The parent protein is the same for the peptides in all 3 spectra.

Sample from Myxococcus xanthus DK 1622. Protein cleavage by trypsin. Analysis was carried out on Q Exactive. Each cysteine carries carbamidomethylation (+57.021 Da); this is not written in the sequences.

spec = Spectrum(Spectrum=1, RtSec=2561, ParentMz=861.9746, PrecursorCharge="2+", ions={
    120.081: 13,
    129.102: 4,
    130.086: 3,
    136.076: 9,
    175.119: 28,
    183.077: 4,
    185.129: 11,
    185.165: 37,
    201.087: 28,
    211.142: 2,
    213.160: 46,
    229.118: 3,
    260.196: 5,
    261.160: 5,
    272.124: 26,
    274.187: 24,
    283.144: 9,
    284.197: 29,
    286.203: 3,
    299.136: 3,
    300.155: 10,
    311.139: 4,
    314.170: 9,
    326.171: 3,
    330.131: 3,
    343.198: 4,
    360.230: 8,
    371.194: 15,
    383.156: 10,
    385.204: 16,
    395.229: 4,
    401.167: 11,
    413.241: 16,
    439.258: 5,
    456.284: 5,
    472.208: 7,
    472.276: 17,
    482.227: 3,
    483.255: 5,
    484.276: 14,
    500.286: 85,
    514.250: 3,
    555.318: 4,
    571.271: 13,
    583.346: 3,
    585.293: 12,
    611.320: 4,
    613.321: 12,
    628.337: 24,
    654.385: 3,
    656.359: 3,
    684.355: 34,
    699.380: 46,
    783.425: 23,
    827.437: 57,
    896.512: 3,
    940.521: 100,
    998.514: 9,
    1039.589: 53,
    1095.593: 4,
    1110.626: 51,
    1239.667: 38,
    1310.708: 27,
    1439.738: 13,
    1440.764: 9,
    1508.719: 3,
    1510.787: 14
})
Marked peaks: {"175.119": "y1 +R", "274.187": "y2 +V", "500.286": "y4 +PE", "628.337": "y5 +Q", "699.380": "y6 +A", "827.437": "y7 +Q", "940.521": "y8 +L", "1039.589": "y9 +V", "1110.626": "y10 +A", "1239.667": "y11 +E", "1310.708": "y12 +A", "1439.738": "y13 +E", "1510.787": "y14 +A", "213.160": "b2 +VL", "284.197": "b3 +A", "413.241": "b4 +E", "484.276": "b5 +A", "613.321": "b6 +E", "684.355": "b7 +A", "783.425": "b8 +V", "896.512": "b9 +L", "483.255": "y4-NH3", "611.320": "y5-NH3", "395.229": "b4-H2O", "185.165": "a2", "456.284": "a5", "656.359": "a7", "183.077": "AE-H2O internal", "185.129": "LA internal", "201.087": "AE internal", "229.118": "EV internal", "272.124": "AEA internal", "300.155": "EAV internal", "314.170": "LAE internal", "326.171": "PEV internal", "330.131": "EAE internal", "371.194": "AEAV internal", "401.167": "AEAE internal"}
ID: VLAEAEAVLQAQPEVR 99%

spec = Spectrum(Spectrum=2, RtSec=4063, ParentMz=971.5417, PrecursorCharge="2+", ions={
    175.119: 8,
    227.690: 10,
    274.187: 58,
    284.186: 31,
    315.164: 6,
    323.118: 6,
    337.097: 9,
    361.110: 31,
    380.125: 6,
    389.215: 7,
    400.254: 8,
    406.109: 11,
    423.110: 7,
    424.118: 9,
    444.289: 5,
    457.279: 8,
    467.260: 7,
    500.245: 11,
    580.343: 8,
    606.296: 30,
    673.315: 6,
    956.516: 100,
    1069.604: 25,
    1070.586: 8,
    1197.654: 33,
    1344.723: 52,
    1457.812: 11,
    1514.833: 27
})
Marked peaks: {"175.119": "y1 +R", "274.187": "y2 +V", "389.215": "y3 +D", "956.516": "y9", "1069.604": "y10 +L", "1197.654": "y11 +Q", "1344.723": "y12 +F", "1457.812": "y13 +I", "1514.833": "y14 +G", "315.164": "b4", "467.260": "b6-H2O", "580.343": "b7-H2O"}
ID: TGVGLGIFQLPTANALDVR 99%

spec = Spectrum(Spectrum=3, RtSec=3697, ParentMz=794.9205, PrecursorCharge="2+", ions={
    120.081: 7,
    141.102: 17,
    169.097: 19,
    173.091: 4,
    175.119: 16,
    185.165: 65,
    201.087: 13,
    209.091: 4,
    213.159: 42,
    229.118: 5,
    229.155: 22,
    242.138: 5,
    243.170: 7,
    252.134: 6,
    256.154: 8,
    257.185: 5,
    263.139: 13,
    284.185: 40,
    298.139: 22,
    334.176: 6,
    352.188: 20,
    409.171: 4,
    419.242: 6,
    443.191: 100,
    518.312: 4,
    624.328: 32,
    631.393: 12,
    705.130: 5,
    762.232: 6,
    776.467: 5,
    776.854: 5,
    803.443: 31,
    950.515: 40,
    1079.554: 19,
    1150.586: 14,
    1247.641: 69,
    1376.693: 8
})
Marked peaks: {"175.119": "y1 +R", "419.242": "y3 +LM", "518.312": "y4 +V", "631.393": "y5 +I", "803.443": "y7 +GD", "950.515": "y8 +F", "1079.554": "y9 +E", "1150.586": "y10 +A", "1247.641": "y11 +P", "624.328": "y11(2+)", "1376.693": "y12 +E", "213.159": "b2 +LV", "185.165": "a2", "141.102": "PA-CO internal", "169.097": "PA internal", "173.091": "AE-CO internal", "201.087": "AE internal", "229.118": "VE internal", "298.139": "EPA internal", "120.081": "immonium F"}
ID: LVEPAEFGDIVLMR 99%

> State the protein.
Efflux transporter, HAE1 family, inner membrane component (MXAN_5032, Q1D2D6).

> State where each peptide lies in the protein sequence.
LVEPAEFGDIVLMR (242-255), TGVGLGIFQLPTANALDVR (287-305), VLAEAEAVLQAQPEVR (587-602).

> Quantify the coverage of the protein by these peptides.
5% coverage, from 49 of 1048 residues.